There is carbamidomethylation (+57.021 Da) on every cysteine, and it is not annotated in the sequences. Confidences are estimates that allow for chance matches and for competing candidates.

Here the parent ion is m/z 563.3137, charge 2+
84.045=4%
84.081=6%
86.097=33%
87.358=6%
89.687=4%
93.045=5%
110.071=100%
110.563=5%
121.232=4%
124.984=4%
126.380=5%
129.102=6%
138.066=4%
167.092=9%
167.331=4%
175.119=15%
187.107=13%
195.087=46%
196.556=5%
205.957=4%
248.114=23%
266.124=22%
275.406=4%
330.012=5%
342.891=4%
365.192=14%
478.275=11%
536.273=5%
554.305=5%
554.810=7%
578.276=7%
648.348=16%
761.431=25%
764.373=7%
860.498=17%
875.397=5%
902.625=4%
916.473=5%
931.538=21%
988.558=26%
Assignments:
y1 175.119
y6 648.348
y7 761.431
y8 860.498
y9 931.538
y10 988.558
b2 195.087
b3 266.124
b4 365.192
b5 478.275
b3-18 248.114
a2 167.092
precursor-18^2+ 554.305
immonium L/I 86.097
immonium H 110.071
precursor-18^2+ 13C 554.810
Candidate peptides: {"HGAVIMTGIAR": 0.99}
Modifications: none
Formula: C48H84N16O13S
Monoisotopic mass: 1124.6124 Da
Matched intensity: 76%
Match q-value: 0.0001
Protein: Hemoglobin subunit alpha-B-like (LOC115576217, A0A671UGD7)
Order taken from the database: M6-A10

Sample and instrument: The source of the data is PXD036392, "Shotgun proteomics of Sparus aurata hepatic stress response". Sample source (organism): Sparus aurata. The sample: material: liver; trial: net handling; time: 45 days. enzyme=trypsin. Instrument of acquisition: Q Exactive.